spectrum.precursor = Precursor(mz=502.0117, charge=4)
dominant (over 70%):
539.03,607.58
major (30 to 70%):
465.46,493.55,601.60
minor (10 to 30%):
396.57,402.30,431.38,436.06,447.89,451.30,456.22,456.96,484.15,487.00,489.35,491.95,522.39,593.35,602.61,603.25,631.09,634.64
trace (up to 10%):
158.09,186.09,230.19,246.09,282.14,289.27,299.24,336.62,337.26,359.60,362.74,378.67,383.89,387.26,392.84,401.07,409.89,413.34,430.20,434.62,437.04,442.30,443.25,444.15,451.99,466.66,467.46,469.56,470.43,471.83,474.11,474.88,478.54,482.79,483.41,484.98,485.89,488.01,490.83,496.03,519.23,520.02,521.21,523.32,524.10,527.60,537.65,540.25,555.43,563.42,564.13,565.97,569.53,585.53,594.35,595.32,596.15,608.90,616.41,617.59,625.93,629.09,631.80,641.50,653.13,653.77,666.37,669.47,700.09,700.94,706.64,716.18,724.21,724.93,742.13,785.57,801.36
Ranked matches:
1) NAIHTYTQAGSHMAAK(tmtpro)	0.99
Formula: C80[13C]7H138N24[15N]2O26S | Calculated mass: 2004.0172 Da | Error: +0.3 ppm | Explained intensity: 45% | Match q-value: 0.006 | Protein match: Catalase (Cat, P24270) | Location: 507-522 | Residues the ladder does not order: H4-T7, A9-G10, H12-M13
Peak annotations: b2 = 186.09; b3 = 299.24; y9^3 = 402.30; y5^2 = 431.38; b4 or y10^3 = 436.06; y1 = 451.30; b8-H2O^2 = 456.22; b8^2 = 465.46; y6^2 = 474.88; b9-H2O^2 = 491.95; y2 = 522.39; y2 iso1 = 523.32; y8^2 = 539.03; y3 = 593.35; y9^2 = 603.25; y14^3 = 607.58; y15^3 = 631.09; b7 = 801.36

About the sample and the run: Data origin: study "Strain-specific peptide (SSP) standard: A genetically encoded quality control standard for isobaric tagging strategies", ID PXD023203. Organism: Mus musculus. Sample conditions: material: liver; mixed channels: liver from 8 mouse strains (129S1/SvImJ, A/J, C57BL/6J, CAST/EiJ, NOD/ShiLtJ, NZO/HlLtJ, PWK/PhJ, WSB/EiJ). The protease here was trypsin. Instrument: Orbitrap Eclipse; fragmentation: CID. Expect fragment mass errors of up to 0.5 m/z.